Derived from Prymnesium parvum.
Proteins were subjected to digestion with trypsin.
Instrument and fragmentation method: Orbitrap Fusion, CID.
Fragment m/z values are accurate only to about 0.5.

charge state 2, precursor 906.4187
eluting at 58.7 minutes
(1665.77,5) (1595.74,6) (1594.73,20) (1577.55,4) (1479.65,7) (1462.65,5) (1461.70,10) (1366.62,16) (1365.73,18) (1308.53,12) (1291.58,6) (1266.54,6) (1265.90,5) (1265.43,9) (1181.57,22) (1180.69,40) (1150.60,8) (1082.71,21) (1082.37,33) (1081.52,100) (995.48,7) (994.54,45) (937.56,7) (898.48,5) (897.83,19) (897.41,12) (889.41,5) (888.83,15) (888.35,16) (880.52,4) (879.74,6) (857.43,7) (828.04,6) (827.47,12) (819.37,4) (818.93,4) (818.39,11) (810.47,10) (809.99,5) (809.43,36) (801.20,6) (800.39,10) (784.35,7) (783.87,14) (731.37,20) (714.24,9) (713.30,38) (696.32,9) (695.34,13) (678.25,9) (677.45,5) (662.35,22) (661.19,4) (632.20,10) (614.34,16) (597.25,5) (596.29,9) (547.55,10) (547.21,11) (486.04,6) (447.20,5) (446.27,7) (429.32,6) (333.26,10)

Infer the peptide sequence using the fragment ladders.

The precursor appears at m/z 906.4187 with charge 2+; its neutral mass is 1810.823 Da.

Take water plus a proton (19.018) as the start and read the y series from the C-terminus:
y? 333.26: +314.24 = a gap that fits K/Q + W (order open)
y? 446.27: +113.01 = L/I
y? 547.21: +100.94 = T
y? 662.35: +115.14 = D
y? 809.43: +147.08 = F
y? 937.56: +128.13 = K/Q
y? 994.54: +56.98 = G
y? 1081.52: +86.98 = S
y? 1180.69: +99.17 = V
y? 1308.53: +127.84 = K/Q
y? 1365.73: +57.20 = G
From the last y ion to the whole peptide (MH+): 446.10 = a stretch of undetermined residues

Take a proton (1.007) as the start and read the b series from the N-terminus:
b? 447.20: +446.19 = a stretch of undetermined residues
b? 632.20: +185.00 = a gap that fits A + N, or G + K/Q (order open)
b? 731.37: +99.17 = V
b? 818.39: +87.02 = S
b? 1150.60: +332.21 = a stretch of undetermined residues
b? 1265.43: +114.83 = D
b? 1366.62: +101.19 = T
b? 1479.65: +113.03 = L/I
b? 1594.73: +115.08 = D
b? 1665.77: +71.04 = A
From the last b ion up to MH+ less water: 128.05 = K/Q

These steps get as far as <gap 446.19>G(K/Q)VSG(K/Q)FDTLDA(K/Q), leaving the gaps open. L is written for L/I.

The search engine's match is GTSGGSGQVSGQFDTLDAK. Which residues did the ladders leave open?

446.19 = GTSGGS (calculated 446.176)
The peptide's calculated mass is 1810.833 Da.

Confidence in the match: high
Fragment annotation: y10 = 1081.52, y9 = 994.54, y11 = 1180.69, b9-H2O = 713.30, y7 = 809.43, y10 M+1 = 1082.37, y11 M+1 = 1181.57, y6 = 662.35, b17 = 1594.73, b9 = 731.37, y13 = 1365.73, b15 = 1366.62, b8-H2O = 614.34, y16(2+) = 783.87, y12 = 1308.53, prec-H2O(2+) = 897.41, y17(2+) = 827.47, y5 = 547.21, b10 = 818.39, b8 = 632.20, y3 = 333.26, b10-H2O = 800.39, b16-H2O = 1461.70, b9-H2O M+1 = 714.24, b14 = 1265.43, b13 = 1150.60, b16 = 1479.65, y9 M+1 = 995.48, y4 = 446.27, b11-H2O = 857.43, y8 = 937.56, b17 M+1 = 1595.74, b10-H2O M+1 = 801.20, y12-NH3 = 1291.58, b18 = 1665.77, b6 = 447.20